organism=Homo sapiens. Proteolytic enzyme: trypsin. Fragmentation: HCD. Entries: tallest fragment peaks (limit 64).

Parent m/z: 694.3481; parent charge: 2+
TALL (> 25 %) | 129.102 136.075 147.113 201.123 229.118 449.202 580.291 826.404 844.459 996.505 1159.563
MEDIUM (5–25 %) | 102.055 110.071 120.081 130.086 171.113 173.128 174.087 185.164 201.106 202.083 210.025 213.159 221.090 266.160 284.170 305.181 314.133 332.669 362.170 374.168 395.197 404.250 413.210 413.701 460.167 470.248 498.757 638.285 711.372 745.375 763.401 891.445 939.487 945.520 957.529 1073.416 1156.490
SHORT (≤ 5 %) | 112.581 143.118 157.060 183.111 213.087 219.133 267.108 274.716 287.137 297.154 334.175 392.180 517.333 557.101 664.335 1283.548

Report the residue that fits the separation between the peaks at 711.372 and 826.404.
Gap of 115.032 observed, consistent with residue mass 115.027 for asparagine (N) with deamidation.

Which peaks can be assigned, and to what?
102.055 -> imm(E), 110.071 -> imm(H), 129.102 -> y1-H2O, 130.086 -> y1-NH3, 136.075 -> imm(Y), 143.118 -> internal GL-CO, 147.113 -> y1, 171.113 -> internal GL, 201.123 -> a2, 221.090 -> internal YG, 229.118 -> b2, 266.160 -> y2-H2O, 267.108 -> internal EH, 284.170 -> y2, 334.175 -> internal IYG, 374.168 -> b3-H2O, 392.180 -> b3, 395.197 -> y3-H2O, 413.210 -> y3, 413.701 -> y7(2+), 449.202 -> b4, 470.248 -> y8(2+), 498.757 -> y9(2+), 580.291 -> y10(2+), 711.372 -> y6, 826.404 -> y7, 939.487 -> y8, 996.505 -> y9, 1159.563 -> y10

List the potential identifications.
DIYGLN[+0.9840]GQIEHK (99%)

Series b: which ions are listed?
b2, b3 and b4.